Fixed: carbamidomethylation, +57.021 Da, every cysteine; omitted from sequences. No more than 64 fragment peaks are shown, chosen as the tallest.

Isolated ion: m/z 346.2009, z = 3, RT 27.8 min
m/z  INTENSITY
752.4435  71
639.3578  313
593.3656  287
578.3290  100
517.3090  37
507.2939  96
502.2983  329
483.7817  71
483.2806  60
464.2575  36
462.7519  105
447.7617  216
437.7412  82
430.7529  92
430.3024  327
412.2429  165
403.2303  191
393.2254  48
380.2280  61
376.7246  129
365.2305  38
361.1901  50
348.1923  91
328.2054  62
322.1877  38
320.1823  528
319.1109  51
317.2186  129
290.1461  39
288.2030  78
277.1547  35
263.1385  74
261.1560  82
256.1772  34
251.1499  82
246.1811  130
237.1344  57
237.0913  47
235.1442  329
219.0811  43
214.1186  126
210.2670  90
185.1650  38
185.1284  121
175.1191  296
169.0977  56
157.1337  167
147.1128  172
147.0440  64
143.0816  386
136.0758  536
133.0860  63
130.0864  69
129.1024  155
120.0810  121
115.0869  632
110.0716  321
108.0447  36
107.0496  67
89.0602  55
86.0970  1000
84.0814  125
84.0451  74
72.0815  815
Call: AAAALHVLDR
Match probability: 99%
Not ruled out: none close
PTMs: none | Elemental formula: C45H77N15O13 | Monoisotopic mass: 1035.5825 Da | Error: -1.6 ppm | Share of listed intensity explained: 60% | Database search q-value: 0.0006 | Neutral mass: 1035.581 Da | Specificity: one end was not made by the enzyme | Order not shown by the fragments: none
Ions assigned: imm V at 72.08, imm L/I at 86.10, imm H at 110.07, a2 at 115.09, b2 at 143.08, int AL-CO at 157.13, y1 at 175.12, int AL at 185.13, b3 at 214.12, int HV at 237.13, int LH at 251.15, y2 at 290.15, y5 2+ at 320.18, int ALH at 322.19, y6 2+ at 376.72, b5-H2O at 380.23, int AALH at 393.23, y3 at 403.23, y7 2+ at 412.24, y8 2+ at 447.76, y9 2+ at 483.28, y9 2+ 13C at 483.78, y4 at 502.30, y5 at 639.36, y6 at 752.44

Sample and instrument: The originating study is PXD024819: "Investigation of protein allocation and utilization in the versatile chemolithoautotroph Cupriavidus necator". Species of origin: Cupriavidus necator H16. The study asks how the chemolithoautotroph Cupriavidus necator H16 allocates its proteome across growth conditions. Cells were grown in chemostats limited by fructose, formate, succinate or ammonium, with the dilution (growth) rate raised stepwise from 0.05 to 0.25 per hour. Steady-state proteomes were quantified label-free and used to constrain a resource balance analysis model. The sample: strain: H16 (DSM 428); genome: GCA_000009285.2; material: whole cells; setting: chemostat steady state; medium: minimal medium, ammonium limitation (fructose carbon source); dilution rate: 0.25 per hour. Proteins were cut into peptides with trypsin. Instrument = Q Exactive HF; fragmentation = HCD.